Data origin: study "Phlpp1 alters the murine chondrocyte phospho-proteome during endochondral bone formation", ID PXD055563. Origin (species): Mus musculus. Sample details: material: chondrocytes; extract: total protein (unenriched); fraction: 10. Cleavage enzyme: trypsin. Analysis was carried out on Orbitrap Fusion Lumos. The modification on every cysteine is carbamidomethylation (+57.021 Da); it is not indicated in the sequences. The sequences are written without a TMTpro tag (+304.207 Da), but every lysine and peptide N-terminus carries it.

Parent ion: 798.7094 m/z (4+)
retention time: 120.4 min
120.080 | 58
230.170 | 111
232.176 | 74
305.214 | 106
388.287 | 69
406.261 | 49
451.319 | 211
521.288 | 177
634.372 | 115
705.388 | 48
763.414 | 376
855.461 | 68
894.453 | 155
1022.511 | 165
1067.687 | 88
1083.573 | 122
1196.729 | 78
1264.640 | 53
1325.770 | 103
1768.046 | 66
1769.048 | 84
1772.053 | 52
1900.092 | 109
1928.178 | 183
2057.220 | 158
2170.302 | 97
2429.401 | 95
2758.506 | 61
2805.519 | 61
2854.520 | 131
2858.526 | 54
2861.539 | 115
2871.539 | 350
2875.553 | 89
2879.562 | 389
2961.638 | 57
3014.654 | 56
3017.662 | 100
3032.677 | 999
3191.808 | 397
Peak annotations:
| m/z | ion |
|---|---|
| 451.319 | y1 +K |
| 1067.687 | y6 |
| 1196.729 | y7 +E |
| 1325.770 | y8 +E |
| 1928.178 | y11 +GLK |
| 2057.220 | y12 +E |
| 2170.302 | y13 +I |
| 2429.401 | y15 +MQ |
| 406.261 | b1 +T |
| 521.288 | b2 +D |
| 634.372 | b3 +L |
| 763.414 | b4 +E |
| 894.453 | b5 +M |
| 1022.511 | b6 +Q |
| 1264.640 | b8 +IE |
| 3191.808 | parent |
| 305.214 | intact tag |
Interpretation: TDLEMQIEGLKEELAYLRK
P(correct): 99%
Theoretical neutral mass: 3190.8093 Da
Intensity explained: 44%
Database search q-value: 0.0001
Species: Homo sapiens
Stretches of unproven order: G9-K11, L14-R18